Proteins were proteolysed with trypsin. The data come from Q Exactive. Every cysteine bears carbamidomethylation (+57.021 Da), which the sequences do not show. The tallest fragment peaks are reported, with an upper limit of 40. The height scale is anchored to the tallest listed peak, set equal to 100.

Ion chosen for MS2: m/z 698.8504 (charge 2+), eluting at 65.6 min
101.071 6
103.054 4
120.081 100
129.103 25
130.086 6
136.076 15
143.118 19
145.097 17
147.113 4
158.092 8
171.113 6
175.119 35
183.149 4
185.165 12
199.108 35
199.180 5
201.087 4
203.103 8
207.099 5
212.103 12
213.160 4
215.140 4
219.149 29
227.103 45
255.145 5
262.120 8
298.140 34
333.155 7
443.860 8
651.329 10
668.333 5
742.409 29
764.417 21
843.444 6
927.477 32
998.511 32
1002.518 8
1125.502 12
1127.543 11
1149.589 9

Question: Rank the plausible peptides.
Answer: TAPEAYLTLMMR
ID confidence: 99%

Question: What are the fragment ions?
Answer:
Imm-Y 136.076
a2 145.097
y1-NH3 158.092
y1 175.119
int. APE 298.140
y5 651.329
y6 764.417
y7 927.477
y8 998.511
y9 1127.543

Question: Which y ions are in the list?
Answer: y1, y5, y6, y7, y8 and y9.

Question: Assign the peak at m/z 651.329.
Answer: m/z: 651.329 | Ion: y5 | Description: the last 5 residues (TLMMR), charge 1+